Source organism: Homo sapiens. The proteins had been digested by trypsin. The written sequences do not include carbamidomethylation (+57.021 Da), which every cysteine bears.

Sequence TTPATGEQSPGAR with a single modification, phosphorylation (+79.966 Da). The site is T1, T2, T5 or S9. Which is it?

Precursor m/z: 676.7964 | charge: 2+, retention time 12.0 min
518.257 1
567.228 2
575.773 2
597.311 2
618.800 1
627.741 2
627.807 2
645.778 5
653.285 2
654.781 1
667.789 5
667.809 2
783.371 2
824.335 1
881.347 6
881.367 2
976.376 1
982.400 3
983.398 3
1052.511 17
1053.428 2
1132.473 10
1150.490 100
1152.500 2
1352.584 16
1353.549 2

The modified residue is S9: TTPATGEQS(ph)PGAR. Looking at y7 at 824.335 and y8 at 881.347, the match is with S9, not with T5. The ions y8 at 881.347, y9 at 982.400 and y11 at 1150.490 fit S9 and not T2. The observation of y8 at 881.347, y9 at 982.400 and y11 at 1150.490 is consistent with S9 and inconsistent with T1.

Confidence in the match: near certain, 99%
Matched peaks: [(567.228, "y5"), (824.335, "y7"), (881.347, "y8"), (982.400, "y9"), (1053.428, "y10"), (1150.490, "y11"), (597.311, "y6-H3PO4"), (783.371, "y8-H3PO4"), (1052.511, "y11-H3PO4"), (1132.473, "y11-H2O"), (627.807, "prec-H3PO4++"), (667.789, "prec-H2O++"), (1352.584, "prec"), (983.398, "y9 13C")]